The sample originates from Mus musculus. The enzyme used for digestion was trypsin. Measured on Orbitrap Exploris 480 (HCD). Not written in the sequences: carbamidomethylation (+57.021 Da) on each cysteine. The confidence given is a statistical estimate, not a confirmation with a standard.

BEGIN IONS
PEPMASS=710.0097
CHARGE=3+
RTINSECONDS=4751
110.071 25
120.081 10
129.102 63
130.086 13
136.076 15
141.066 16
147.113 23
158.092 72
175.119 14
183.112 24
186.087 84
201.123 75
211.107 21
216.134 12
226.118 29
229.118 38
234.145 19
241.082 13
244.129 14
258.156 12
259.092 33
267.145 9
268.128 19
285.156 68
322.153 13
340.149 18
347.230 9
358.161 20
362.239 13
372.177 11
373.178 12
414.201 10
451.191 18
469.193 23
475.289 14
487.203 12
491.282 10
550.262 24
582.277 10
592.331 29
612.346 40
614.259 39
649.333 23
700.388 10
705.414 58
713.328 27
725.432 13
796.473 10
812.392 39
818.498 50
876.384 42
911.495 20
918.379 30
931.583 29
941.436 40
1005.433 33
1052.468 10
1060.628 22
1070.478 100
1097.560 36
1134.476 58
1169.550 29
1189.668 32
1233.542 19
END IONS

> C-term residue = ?
It is lysine (K).

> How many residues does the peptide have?
Residues: 19.

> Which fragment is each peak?
* 147.113 = y1
* 234.145 = y2
* 347.230 = y3
* 475.289 = y4
* 612.346 = y5
* 725.432 = y6
* 796.473 = y7
* 911.495 = y8
* 1097.560 = y10
* 244.129 = b2
* 918.379 = b8
* 129.102 = y1-H2O
* 130.086 = y1-NH3
* 226.118 = b2-H2O
* 1070.478 = b10-H2O
* 216.134 = a2
* 110.071 = H immonium

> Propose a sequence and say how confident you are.
DKETNNTDLGEDAIHQLSK - confident
Another precursor seems to contribute: EVEELILTESKK, charge 2, m/z 709.39; its peaks: b2 229.118, b3 358.161, y3 362.239, b4 487.203, y4 491.282, y5 592.331, y6 705.414, y7 818.498, y8 931.583, y9 1060.628, y10 1189.668